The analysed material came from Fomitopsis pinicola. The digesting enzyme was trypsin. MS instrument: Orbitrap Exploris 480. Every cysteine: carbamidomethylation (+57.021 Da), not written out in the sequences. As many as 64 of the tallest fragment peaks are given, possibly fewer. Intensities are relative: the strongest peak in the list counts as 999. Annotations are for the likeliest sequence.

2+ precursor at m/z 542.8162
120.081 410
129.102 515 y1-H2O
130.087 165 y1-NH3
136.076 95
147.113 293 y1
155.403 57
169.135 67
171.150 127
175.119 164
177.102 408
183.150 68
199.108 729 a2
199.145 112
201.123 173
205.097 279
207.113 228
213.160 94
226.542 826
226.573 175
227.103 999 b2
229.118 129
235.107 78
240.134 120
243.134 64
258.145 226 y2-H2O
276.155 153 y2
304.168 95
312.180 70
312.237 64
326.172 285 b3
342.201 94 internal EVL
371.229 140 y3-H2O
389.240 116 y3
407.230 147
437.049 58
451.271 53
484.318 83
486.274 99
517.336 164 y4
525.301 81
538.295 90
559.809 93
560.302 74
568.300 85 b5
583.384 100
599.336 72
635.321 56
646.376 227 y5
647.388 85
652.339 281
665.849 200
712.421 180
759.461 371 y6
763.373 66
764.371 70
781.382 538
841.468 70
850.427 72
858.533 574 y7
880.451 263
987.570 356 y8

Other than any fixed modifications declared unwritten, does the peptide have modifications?
No modifications to list.

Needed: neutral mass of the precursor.
It comes to 1083.618 Da, via (m/z − 1.00728) × 2.

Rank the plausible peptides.
PEVLEKIEK, almost certain, 99%

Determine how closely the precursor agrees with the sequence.
The error is +0.2 ppm relative to the theoretical m/z of 542.8161.

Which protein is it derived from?
NADP-dependent oxidoreductase domain-containing protein (FOMPIDRAFT_1021762, S8G2E3, Fomitopsis schrenkii), residues 327 to 335.

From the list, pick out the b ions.
b2, b3 and b5.

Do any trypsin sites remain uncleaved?
1 skipped, after K6.